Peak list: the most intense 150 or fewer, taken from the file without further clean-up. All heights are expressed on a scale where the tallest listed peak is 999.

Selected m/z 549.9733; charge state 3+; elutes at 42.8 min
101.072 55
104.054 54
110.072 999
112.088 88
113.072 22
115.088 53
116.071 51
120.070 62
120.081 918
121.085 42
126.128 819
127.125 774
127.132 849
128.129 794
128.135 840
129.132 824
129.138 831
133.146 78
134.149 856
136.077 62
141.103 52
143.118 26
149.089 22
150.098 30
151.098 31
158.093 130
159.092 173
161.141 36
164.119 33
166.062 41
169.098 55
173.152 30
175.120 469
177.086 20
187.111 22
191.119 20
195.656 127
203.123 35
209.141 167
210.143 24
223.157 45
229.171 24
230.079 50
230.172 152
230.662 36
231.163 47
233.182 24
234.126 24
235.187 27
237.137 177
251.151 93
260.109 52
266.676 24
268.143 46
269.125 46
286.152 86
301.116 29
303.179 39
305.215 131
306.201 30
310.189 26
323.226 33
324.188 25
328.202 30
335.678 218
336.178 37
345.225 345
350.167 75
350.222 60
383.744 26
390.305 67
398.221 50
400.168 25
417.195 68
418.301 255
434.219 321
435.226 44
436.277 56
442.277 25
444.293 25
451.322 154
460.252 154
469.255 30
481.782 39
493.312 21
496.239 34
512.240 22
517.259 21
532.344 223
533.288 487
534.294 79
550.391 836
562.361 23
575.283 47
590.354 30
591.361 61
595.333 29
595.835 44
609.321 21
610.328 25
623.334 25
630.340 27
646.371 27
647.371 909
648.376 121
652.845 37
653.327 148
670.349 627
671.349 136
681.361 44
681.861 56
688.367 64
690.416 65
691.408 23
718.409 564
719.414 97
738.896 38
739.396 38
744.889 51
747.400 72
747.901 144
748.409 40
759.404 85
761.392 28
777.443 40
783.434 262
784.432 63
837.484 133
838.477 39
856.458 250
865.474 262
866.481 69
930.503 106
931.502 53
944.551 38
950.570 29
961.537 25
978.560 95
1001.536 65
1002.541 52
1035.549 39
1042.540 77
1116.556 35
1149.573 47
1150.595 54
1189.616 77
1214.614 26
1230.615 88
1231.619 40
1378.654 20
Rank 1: [+304.2071]-INDAFLHVMQR (secure, 99%)
Modifications: a TMTpro tag on the N-terminus
Bond coverage: 10 of 10
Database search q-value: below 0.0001
Protein's organism: Mus musculus
Neutral mass: 1646.898 Da
Order taken from the database: none
Annotated peaks: y1+ = 175.120, y2+ = 303.179, y3+ = 434.219, y4+ = 533.288, y5+ = 670.349, y5++ = 335.678, y6+ = 783.434, y7+ = 930.503, y8+ = 1001.536, y9+ = 1116.556, y10+ = 1230.615, b1+ = 418.301, b2+ = 532.344, b3+ = 647.371, b4+ = 718.409, b5+ = 865.474, b6+ = 978.560, y1-NH3+ = 158.093, y2-NH3+ = 286.152, y3-NH3+ = 417.195, y5-NH3+ = 653.327, b3-NH3+ = 630.340, b6-NH3+ = 961.537, a1+ = 390.305, a4+ = 690.416, a5+ = 837.484, a6+ = 950.570, internal HV-CO = 209.141, internal LH-CO = 223.157, internal ND = 230.079, internal HV = 237.137, internal LH = 251.151, internal MQ = 260.109, internal NDA = 301.116, internal LHV = 350.222, internal FLH = 398.221, internal AFLH = 469.255, internal HVMQ = 496.239, imm Q = 101.072, imm M = 104.054, imm H = 110.072, imm R-NH3 = 112.088, imm F = 120.081, intact tag = 305.215, tag reporter = 126.128, tag reporter = 127.125, tag reporter = 127.132, tag reporter = 128.129, tag reporter = 128.135, tag reporter = 129.132, tag reporter = 129.138, tag reporter = 133.146, tag reporter = 134.149, imm F iso1 = 121.085, internal HV-CO iso1 = 210.143, y5++ iso1 = 336.178, y3+ iso1 = 435.226, y4+ iso1 = 534.294, b3+ iso1 = 648.376, y5+ iso1 = 671.349, b4+ iso1 = 719.414, y6+ iso1 = 784.432, b5+ iso1 = 866.481, y7+ iso1 = 931.502, y8+ iso1 = 1002.541, y10+ iso1 = 1231.619
Further peaks fit a co-eluting peptide: [+304.2071]-RFWPAIDDGLR, charge 3, m/z 550.64; its peaks: y3+ = 345.225, y4+ = 460.252, y5+ = 575.283, y6+ = 688.367, y7+ = 759.404, y8+ = 856.458, y9+ = 1042.540

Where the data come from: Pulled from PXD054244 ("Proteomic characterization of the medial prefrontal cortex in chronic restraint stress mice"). The sample derives from Mus musculus. The sample: material: medial prefrontal cortex. Protein cleavage by trypsin. MS/MS acquired on Orbitrap Fusion Lumos.